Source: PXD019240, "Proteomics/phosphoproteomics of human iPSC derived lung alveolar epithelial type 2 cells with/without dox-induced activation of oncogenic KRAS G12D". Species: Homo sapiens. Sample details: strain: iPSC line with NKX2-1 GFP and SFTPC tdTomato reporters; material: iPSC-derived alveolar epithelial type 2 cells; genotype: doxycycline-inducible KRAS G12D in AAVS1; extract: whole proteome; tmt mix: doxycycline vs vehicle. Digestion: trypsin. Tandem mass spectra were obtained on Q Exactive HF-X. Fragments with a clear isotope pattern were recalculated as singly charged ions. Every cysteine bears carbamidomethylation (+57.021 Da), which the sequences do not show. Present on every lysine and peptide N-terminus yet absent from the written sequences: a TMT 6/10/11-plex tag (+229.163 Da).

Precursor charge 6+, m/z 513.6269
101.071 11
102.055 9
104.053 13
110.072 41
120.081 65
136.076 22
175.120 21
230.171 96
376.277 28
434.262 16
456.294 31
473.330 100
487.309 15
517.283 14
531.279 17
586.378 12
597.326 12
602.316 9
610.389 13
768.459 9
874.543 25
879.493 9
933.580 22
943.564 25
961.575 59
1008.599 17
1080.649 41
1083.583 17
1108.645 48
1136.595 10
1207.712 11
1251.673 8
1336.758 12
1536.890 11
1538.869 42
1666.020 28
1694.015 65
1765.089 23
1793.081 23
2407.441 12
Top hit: ATDKSFVEKVMQEQGTHPK, probability 99%
Modifications: only the fixed ones
Theoretical neutral mass: 3075.7198 Da
Precursor error: -0.7 ppm
Protein: Myosin-9 (MYH9, P35579)
Position in protein: 537-555
Order not shown by the fragments: A1-D3, M11-Q14, G15-T16
What each peak is: y1+ = 376.28; y2+ = 473.33; y3+ = 610.39; y5+ = 768.46; b3+ = 517.28; b4+ = 874.54; b5+ = 961.58; b6+ = 1108.65; b7+ = 1207.71; b8+ = 1336.76; b9+ = 1694.02; b10+ = 1793.08; y6-NH3+ = 879.49; y8-NH3+ = 1136.60; b5-H2O+ = 943.56; a5+ = 933.58; a6+ = 1080.65; a9+ = 1666.02; a10+ = 1765.09; parent++ = 1538.87; int(EK) = 487.31; int(VEK) = 586.38; imm(Q) = 101.07; imm(E) = 102.06; imm(M) = 104.05; imm(H) = 110.07; imm(F) = 120.08; tag ion = 230.17